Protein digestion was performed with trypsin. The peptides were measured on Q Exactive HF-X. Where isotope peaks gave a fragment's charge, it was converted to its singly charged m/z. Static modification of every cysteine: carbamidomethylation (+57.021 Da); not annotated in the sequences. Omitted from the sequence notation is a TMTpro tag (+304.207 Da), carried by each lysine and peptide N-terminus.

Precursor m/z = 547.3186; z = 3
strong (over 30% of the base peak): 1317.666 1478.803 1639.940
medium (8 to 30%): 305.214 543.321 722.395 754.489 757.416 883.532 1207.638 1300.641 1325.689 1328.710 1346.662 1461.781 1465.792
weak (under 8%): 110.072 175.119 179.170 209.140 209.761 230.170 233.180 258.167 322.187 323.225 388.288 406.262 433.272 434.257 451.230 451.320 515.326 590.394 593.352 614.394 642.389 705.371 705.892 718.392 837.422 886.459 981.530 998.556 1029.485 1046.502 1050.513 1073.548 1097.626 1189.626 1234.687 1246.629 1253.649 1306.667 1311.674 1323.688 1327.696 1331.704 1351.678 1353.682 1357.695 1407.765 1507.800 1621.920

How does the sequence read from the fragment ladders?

From precursor m/z 547.3186 and charge 3+, the neutral mass comes to 1638.934 Da.

In the y series, reading runs from the C-terminus and begins at water plus a proton (19.018):
y1 451.320: +432.302 = K(+304.21)
y3 754.489: +303.169 = a gap, perhaps F + R
y4 883.532: +129.043 = E
y5 998.556: +115.024 = D
y6 1097.626: +99.070 = V
y7 1234.687: +137.061 = H
From the final y ion to the whole peptide (MH+): 405.25 = T with the terminal +304.21

The b ions, taken from the N-terminus, build up from a proton (1.007):
b1 406.262: +405.255 = T with the terminal +304.21
b2 543.321: +137.059 = H
b3 642.389: +99.068 = V
b4 757.416: +115.027 = D
b5 886.459: +129.043 = E
b7 1189.626: +303.167 = a gap, perhaps F + R
From the end of the b ladder to the whole peptide (MH+, less water): 432.30 = K(+304.21)

Combined: THVDE[gap 303.167]K. These steps give only the mass of each gap.

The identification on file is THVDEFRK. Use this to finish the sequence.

FR weighs 303.170, for the gap of 303.167.
Peptide mass: 1638.934 Da (calculated).

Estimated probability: 99%
Peak assignments:
1639.94 → p
757.42 → b4
883.53 → y4
754.49 → y3
543.32 → b2
305.21 → tag ion
110.07 → imm(H)
886.46 → b5
406.26 → b1
451.32 → y1
1234.69 → y7
642.39 → b3
998.56 → y5
1097.63 → y6
590.39 → y2-NH3
981.53 → y5-NH3
1189.63 → b7
515.33 → a2
614.39 → a3